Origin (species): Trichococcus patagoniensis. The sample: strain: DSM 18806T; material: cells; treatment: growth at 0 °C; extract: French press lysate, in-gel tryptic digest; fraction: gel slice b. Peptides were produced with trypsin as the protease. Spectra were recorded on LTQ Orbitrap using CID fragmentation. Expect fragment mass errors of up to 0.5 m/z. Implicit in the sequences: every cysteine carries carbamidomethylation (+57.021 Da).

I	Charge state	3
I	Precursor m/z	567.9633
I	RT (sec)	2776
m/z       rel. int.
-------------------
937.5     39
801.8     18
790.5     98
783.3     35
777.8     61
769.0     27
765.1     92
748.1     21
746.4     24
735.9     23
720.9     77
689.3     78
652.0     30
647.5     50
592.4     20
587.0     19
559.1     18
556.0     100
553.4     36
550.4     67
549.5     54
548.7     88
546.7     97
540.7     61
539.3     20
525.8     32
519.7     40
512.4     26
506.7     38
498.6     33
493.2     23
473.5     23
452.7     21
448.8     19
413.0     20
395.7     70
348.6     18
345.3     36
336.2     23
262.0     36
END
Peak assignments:
  592.4 y5
  689.3 y6 +P
  790.5 y7 +T
  395.7 y7^2
  937.5 y8 +F
  525.8 y9^2 +L
  647.5 y11^2 +EN
  720.9 y12^2 +F
  777.8 y13^2 +N
  262.0 b2 +M[Oxidation]N
  652.0 b5 +FEN
  765.1 b6 +L
  556.0 b9^2 +FTP
  748.1 b6-17
  546.7 b9-18^2
Proposed peptide: M[Oxidation]NFENLFTPFKIGK (prob. 0.99)
Matched intensity: 53%
Backbone bonds with an ion: 8 of 13
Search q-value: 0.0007
Protein: 2,4-dienoyl-CoA reductase-like NADH-dependent reductase (Old Yellow Enzyme family) (C8U37_11831, A0A2T5IEG9)
Location: 1-14
Species: Trichococcus patagoniensis
Residues the ladder does not order: E4-N5, F10-K14